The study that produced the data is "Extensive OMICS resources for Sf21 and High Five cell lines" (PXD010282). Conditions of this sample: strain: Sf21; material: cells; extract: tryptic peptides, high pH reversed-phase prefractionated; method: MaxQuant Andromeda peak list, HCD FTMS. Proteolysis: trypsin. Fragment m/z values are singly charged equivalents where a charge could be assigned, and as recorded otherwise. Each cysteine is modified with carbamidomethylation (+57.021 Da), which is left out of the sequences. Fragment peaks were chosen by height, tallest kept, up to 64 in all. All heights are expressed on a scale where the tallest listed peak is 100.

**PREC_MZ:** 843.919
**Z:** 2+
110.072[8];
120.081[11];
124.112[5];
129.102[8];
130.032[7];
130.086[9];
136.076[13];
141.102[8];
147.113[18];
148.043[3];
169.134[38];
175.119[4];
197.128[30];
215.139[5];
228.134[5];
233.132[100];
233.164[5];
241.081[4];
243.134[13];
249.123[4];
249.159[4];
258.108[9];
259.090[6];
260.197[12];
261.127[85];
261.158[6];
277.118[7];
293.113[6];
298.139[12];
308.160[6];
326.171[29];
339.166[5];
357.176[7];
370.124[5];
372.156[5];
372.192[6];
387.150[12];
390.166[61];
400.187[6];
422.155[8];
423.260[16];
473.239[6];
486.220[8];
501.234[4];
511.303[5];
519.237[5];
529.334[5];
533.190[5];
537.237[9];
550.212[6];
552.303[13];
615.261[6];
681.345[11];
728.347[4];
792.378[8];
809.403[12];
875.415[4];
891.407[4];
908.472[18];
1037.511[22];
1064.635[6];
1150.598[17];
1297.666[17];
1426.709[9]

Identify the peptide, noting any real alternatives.
M[+15.9949]LEFLEVQEEYIK - 0.99

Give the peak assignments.
m/z 147.113: y1
m/z 260.197: y2
m/z 423.260: y3
m/z 552.303: y4
m/z 681.345: y5
m/z 809.403: y6
m/z 908.472: y7
m/z 1037.511: y8
m/z 1150.598: y9
m/z 1297.666: y10
m/z 1426.709: y11
m/z 261.127: b2
m/z 390.166: b3
m/z 537.237: b4
m/z 129.102: y1-H2O
m/z 130.086: y1-NH3
m/z 792.378: y6-NH3
m/z 197.128: b2-CH4SO
m/z 326.171: b3-CH4SO
m/z 372.156: b3-H2O
m/z 473.239: b4-CH4SO
m/z 233.132: a2
m/z 215.139: LE-CO internal
m/z 228.134: VQ internal
m/z 233.164: FL-CO internal
m/z 241.081: EE-H2O internal
m/z 243.134: LE internal
m/z 249.123: EF-CO internal
m/z 258.108: QE internal
m/z 259.090: EE internal
m/z 261.158: FL internal
m/z 277.118: EF internal
m/z 293.113: EY internal
m/z 339.166: EVQ-H2O internal
m/z 357.176: EVQ internal
m/z 387.150: QEE internal
m/z 422.155: EEY internal
m/z 486.220: EVQE internal
m/z 550.212: QEEY internal
m/z 120.081: imm F
m/z 136.076: imm Y

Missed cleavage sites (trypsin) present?
No missed sites.

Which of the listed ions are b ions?
b2, b3 and b4.

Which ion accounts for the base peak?
Assignment for m/z 233.132: a2, i.e. the first 2 residues (ML), charge 1+, minus CO.